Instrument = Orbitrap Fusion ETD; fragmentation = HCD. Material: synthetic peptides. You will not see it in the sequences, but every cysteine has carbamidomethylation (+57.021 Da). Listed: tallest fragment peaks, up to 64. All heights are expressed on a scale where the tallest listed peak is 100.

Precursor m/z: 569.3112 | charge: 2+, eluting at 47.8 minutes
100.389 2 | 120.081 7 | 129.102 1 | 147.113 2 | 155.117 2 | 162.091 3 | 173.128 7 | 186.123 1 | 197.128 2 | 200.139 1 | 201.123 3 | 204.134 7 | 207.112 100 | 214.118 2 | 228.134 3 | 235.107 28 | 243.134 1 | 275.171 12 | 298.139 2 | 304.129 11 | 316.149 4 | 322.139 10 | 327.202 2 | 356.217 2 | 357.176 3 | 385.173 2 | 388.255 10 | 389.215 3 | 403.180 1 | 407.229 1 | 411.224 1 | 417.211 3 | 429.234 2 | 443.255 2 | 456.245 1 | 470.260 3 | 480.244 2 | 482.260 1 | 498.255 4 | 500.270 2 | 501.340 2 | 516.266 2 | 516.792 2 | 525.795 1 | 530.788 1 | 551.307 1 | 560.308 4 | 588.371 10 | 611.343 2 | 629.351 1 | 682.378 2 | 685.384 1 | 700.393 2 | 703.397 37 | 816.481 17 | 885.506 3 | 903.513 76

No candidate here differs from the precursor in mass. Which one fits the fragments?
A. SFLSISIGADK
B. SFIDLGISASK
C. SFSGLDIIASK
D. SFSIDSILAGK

The answer is SFSIDSILAGK, option D. The b and y ion matches total 5 for A, 4 for B, 6 for C and 12 for D.

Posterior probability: 99%
Interpreted peaks:
a2 207.112
y9 903.513
y7 703.397
b2 235.107
y8 816.481
y3 275.171
b3-H2O 304.129
y4 388.255
b3 322.139
y6 588.371
internal-SI-CO 173.128
imm. F 120.081
y2 204.134
internal-SID 316.149
precursor-H2O++ 560.308
internal-SI 201.123
y9-H2O 885.506
b4-H2O 417.211
internal-IDSI 429.234
internal-SID-H2O 298.139
y5 501.340
y9-H2O++ 443.255
y10-H2O++ 516.792
y1 147.113
y1-H2O 129.102
internal-SIDS 403.180
y2-H2O 186.123
y10++ 525.795
y7-H2O 685.384